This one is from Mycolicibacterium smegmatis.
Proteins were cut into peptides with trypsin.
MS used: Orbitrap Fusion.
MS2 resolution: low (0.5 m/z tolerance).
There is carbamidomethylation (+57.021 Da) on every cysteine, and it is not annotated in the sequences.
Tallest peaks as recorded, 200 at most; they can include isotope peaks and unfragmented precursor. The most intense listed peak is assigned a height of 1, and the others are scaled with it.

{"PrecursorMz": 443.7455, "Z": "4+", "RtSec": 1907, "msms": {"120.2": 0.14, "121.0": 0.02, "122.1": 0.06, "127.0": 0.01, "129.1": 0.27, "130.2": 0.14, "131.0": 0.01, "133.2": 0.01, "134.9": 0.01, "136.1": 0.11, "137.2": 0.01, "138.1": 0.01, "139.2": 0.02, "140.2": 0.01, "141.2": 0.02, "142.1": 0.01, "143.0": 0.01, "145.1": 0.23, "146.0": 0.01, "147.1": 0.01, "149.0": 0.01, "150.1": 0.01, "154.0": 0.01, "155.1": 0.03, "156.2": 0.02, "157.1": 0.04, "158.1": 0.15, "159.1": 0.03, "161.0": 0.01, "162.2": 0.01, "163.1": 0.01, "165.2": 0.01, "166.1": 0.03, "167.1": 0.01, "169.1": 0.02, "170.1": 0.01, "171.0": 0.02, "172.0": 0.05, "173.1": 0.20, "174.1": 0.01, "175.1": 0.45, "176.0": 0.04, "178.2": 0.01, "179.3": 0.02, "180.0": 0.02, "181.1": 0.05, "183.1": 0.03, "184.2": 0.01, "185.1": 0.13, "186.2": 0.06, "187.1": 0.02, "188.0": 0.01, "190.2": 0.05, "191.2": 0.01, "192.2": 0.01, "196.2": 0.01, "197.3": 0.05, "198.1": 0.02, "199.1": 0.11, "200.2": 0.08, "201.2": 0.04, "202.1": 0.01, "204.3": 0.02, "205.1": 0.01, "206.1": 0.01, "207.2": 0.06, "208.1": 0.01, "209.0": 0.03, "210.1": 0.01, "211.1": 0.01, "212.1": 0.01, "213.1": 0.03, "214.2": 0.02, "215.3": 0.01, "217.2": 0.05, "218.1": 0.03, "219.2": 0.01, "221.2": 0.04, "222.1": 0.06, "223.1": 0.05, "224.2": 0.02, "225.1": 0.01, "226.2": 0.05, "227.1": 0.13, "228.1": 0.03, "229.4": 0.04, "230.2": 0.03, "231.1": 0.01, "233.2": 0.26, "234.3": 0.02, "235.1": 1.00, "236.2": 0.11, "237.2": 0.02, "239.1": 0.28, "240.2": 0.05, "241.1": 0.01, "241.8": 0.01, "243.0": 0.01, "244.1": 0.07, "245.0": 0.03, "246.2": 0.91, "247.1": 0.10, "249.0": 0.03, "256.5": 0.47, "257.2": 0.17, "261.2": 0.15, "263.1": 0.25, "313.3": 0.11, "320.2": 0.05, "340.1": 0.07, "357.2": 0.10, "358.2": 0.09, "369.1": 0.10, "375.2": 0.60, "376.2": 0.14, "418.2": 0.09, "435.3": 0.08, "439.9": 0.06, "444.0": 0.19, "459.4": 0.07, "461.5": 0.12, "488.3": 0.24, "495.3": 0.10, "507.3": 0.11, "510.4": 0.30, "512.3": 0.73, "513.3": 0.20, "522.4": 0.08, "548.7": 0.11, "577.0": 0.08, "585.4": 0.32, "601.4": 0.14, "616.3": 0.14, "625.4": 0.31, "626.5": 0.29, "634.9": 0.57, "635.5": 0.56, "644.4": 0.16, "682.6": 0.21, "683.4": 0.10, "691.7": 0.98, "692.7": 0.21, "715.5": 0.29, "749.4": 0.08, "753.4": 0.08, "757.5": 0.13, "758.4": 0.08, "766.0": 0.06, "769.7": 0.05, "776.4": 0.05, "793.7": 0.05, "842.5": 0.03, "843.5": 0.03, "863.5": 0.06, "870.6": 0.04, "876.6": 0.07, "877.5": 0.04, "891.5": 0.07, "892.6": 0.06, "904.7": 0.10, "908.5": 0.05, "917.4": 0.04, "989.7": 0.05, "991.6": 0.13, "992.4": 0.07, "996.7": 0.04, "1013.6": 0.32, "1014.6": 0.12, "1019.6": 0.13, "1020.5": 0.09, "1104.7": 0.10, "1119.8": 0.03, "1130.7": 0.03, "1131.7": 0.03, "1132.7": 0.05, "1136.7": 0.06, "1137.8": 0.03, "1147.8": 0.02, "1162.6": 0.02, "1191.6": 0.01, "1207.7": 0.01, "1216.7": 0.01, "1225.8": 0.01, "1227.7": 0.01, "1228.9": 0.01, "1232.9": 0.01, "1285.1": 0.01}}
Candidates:
- KDFIVRPYQIHEAR: very strong, 99%
Monoisotopic mass: 1770.9529 Da
Mass error: -0.0 ppm
Matched intensity: 43%
Organism: Mycolicibacterium smegmatis
Neutral mass: 1770.953 Da
Order taken from the database: P7-Y8
Fragment annotation:
175.1,y1 +R
246.2,y2 +A
375.2,y3 +E
512.3,y4 +H
256.5,y4²⁺
625.4,y5 +I
313.3,y5²⁺
753.4,y6 +Q
1013.6,y8 +PY
507.3,y8²⁺
585.4,y9²⁺ +R
634.9,y10²⁺ +V
691.7,y11²⁺ +I
461.5,y11³⁺
548.7,y13³⁺ +DF
244.1,b2 +KD
1019.6,b8
1147.8,b9 +Q
157.1,y1-H2O
158.1,y1-NH3
357.2,y3-H2O
227.1,b2-NH3
510.4,b8²⁺ or y12³⁺
120.2,imm. F
136.1,imm. Y
376.2,y3 M+1
513.3,y4 M+1
1014.6,y8 M+1
1020.5,b8 M+1